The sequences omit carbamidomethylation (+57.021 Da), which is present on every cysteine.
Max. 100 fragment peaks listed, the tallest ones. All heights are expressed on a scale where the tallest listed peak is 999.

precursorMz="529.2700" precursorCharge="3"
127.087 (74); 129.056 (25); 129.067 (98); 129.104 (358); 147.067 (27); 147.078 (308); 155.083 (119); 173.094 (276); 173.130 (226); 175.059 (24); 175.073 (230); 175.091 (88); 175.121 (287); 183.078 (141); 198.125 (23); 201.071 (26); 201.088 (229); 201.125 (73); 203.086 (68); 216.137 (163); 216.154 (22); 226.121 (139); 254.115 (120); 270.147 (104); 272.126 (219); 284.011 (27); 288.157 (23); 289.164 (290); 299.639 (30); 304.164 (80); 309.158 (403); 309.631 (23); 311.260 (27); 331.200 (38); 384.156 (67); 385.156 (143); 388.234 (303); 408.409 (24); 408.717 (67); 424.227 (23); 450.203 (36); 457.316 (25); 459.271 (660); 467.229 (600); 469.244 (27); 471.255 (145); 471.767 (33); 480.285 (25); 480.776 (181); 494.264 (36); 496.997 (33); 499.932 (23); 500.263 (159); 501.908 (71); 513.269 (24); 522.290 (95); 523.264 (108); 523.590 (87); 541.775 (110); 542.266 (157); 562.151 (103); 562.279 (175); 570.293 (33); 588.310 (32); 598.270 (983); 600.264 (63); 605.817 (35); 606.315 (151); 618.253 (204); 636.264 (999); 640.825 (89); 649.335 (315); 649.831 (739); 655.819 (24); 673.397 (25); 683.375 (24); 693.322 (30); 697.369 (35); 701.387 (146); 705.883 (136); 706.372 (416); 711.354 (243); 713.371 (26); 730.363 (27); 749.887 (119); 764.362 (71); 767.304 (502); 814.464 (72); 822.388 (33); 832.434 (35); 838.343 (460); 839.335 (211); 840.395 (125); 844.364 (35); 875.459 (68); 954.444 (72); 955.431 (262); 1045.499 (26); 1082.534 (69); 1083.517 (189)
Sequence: SSISKKDQ[+0.9840]IMYER
Assignment confidence: 99%
Elemental formula: C67H112N18O24S
Calculated monoisotopic mass: 1584.7818 Da
Intensity explained: 38%
Cleavages seen: 12 of 12
Protein match: Nuclear valosin-containing protein-like (NVL, O15381)
Position in protein: 837-849
Fragment annotation:
175.121 y_1
304.164 y_2
467.229 y_3
598.270 y_4
299.639 y_4(2+)
711.354 y_5
840.395 y_6
955.431 y_7
1083.517 y_8
542.266 y_8(2+)
606.315 y_9(2+)
649.831 y_10(2+)
706.372 y_11(2+)
749.887 y_12(2+)
500.263 y_12(3+)
175.073 b_2
288.157 b_3
875.459 b_8
450.203 y_3-NH3
822.388 y_6-H2O
640.825 y_10-H2O(2+)
697.369 y_11-H2O(2+)
270.147 b_3-H2O
147.078 a_2
523.264 p-H2O(3+)
523.590 p-NH3(3+)
457.316 int. ISKK

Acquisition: Biological source: Homo sapiens. Protease for the digest: trypsin. Precursor fragmentation: HCD.